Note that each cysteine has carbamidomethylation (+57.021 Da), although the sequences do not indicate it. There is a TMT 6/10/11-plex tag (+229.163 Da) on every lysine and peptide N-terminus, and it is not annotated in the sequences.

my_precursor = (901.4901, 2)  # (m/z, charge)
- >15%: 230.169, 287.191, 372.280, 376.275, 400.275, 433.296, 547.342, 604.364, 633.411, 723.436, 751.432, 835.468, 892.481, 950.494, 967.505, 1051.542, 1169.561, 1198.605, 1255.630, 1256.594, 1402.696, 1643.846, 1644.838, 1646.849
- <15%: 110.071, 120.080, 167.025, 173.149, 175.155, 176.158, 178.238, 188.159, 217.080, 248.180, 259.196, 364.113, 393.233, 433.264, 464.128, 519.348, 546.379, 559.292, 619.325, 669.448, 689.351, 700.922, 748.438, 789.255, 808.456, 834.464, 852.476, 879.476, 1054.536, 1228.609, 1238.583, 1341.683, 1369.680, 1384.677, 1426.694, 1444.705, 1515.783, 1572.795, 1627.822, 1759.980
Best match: GIFGFTDSDSIGK, 99%
Modifications: only the fixed ones
Calculated monoisotopic mass: 1800.9664 Da
Mass error: -0.4 ppm
Intensity explained: 82%
Bond coverage: 12 of 12
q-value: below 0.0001
From protein: Tryptophan--tRNA ligase, cytoplasmic (WARS1, A0ABI7XNA1)
Location: 270-282
Neutral mass: 1800.966 Da
Residues the ladder does not order: none
What each peak is: 120.080 (F immonium); 217.080 (internal TD); 230.169 (tag ion); 259.196 (a1+); 287.191 (b1+); 372.280 (a2+); 376.275 (y1+); 400.275 (b2+); 433.296 (y2+); 519.348 (a3+); 546.379 (y3+); 547.342 (b3+); 604.364 (b4+); 633.411 (y4+); 723.436 (a5+); 748.438 (y5+); 751.432 (b5+); 834.464 (b6-H2O+); 835.468 (y6+); 852.476 (b6+); 892.481 (precursor-H2O++); 950.494 (y7+); 967.505 (b7+); 1051.542 (y8+); 1054.536 (b8+); 1169.561 (b9+); 1198.605 (y9+); 1238.583 (b10-H2O+); 1255.630 (y10+); 1256.594 (b10+); 1341.683 (a11+); 1369.680 (b11+); 1384.677 (y11-H2O+); 1402.696 (y11+); 1426.694 (b12+); 1515.783 (y12+)

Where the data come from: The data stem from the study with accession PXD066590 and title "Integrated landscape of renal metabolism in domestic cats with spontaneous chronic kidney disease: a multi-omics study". Sample organism: Felis catus. Conditions of this sample: material: kidney cortex. The proteins underwent trypsin digestion. Spectra were acquired on Orbitrap Fusion Lumos.